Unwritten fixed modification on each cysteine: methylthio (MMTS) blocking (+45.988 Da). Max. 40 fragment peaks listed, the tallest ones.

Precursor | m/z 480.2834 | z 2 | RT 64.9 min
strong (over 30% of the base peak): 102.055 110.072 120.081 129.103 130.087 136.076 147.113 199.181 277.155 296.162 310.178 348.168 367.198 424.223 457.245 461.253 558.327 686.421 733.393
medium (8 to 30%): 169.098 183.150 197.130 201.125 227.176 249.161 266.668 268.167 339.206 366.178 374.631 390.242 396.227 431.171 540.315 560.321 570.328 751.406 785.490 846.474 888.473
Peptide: LLYLFYK
Assignment confidence: very strong
PTMs: none | Monoisotopic mass: 958.5528 Da | Mass error: -0.6 ppm | Intensity explained: 54% | Bonds covered: 6 of 6 | Organism: Saccharomyces cerevisiae | Observed mass: 958.552 Da | Specificity: one end was not made by the enzyme | Order not shown by the fragments: none
Marked peaks:
120.081 immonium F
129.103 y1-H2O
130.087 y1-NH3
136.076 immonium Y
147.113 y1
199.181 a2
227.176 b2
277.155 y4-NH3^2
310.178 y2
367.198 y5^2
390.242 b3
424.223 int. YLF
457.245 y3
570.328 y4
733.393 y5
846.474 y6

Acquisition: Source organism: Saccharomyces cerevisiae. Conditions of this sample: material: mitochondria; method: Orbitrap Exploris 480, DDA positive mode. Enzyme used for proteolysis: trypsin.